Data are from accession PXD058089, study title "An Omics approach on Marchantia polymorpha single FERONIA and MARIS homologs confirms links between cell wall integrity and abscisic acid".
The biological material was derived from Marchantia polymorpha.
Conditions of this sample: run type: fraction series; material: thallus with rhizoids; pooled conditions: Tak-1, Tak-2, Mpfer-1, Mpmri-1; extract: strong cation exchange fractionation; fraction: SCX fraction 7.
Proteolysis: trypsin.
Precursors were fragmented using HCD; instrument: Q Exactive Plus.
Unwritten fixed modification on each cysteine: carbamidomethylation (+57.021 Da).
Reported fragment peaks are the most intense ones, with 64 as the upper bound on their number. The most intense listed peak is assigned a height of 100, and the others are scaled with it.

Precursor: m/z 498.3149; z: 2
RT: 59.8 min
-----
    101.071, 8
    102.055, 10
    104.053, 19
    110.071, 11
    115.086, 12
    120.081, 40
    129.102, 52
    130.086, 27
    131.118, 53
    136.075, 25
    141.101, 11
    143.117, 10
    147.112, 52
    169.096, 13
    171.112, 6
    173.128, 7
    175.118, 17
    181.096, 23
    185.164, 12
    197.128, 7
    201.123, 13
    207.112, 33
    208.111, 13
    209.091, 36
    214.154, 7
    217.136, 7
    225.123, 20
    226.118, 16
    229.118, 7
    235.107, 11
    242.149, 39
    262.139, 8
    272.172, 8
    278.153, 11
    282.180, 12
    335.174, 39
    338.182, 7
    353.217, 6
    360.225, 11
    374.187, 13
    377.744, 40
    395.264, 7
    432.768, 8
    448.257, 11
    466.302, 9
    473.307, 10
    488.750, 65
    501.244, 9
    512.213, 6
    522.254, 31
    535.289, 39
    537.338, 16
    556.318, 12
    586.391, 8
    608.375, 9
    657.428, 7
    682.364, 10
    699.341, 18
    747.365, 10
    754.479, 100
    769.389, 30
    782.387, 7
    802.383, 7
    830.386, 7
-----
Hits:
- LQPALLAAAK	firm, 99%
Elemental formula: C46H82N12O12; Share of listed intensity explained: 36%; Cleavages seen: 6 of 9; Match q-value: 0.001; Residues the ladder does not order: L1-Q2
Fragment assignments: y8 754.479; y1-H2O 129.102; y1 147.112; y8++ 377.744; b2 242.149; y1-NH3 130.086; b2-NH3 225.123; int PALLAA 537.338; y2-NH3 201.123; int PAL 282.180; y4 360.225; y5 473.307; int PALLA 466.302; y6 586.391; Imm-Q 101.071; y7 657.428; int PALL 395.264; a2 214.154
Probable second peptide in the scan: QPSFSIGMK (2+, m/z 497.75): b2 226.118; y2 278.153; y3 335.174; y4 448.257; y5 535.289; y7 769.389